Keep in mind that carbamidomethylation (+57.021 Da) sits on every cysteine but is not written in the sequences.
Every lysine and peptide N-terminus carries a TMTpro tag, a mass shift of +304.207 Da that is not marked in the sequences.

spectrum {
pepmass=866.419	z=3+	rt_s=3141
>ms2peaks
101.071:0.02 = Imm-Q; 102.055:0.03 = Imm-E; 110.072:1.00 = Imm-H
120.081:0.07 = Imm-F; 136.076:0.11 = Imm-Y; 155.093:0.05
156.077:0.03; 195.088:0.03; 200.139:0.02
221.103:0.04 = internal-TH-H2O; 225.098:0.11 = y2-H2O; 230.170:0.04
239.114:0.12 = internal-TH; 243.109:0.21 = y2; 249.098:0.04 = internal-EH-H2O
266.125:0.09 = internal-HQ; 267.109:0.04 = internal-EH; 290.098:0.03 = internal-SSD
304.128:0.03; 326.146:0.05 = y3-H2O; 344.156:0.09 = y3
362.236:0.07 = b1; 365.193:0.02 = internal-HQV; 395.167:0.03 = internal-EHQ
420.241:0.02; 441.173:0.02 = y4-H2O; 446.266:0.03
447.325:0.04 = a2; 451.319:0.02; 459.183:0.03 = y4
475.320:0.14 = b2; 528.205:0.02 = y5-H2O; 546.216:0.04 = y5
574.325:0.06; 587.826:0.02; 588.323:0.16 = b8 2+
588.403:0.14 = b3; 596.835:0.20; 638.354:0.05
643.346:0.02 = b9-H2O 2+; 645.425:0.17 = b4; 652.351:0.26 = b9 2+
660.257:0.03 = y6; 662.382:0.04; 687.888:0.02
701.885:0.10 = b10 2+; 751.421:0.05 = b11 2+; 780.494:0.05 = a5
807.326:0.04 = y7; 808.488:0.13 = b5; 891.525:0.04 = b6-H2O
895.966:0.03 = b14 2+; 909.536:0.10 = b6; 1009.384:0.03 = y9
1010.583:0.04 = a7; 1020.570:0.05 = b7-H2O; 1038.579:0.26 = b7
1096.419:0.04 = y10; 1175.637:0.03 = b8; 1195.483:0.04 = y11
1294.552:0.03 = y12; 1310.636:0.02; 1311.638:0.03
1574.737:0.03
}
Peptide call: GILGYTEHQVVSSDFNSDTHS (secure)
Mods: only the fixed ones; Monoisotopic mass: 2596.2366 Da; Explained intensity: 85%; Cleavages seen: 18 of 20; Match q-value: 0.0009; From protein: Glyceraldehyde-3-phosphate dehydrogenase (GAPDH, P04406); Species: Homo sapiens; Specificity: one end was not made by the enzyme; Stretches of unproven order: S13-D14, H20-S21

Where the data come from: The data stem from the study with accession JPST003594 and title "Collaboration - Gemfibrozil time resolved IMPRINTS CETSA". Material from Homo sapiens was analysed. Digestion was done with trypsin. Spectra were recorded on Q Exactive using HCD fragmentation.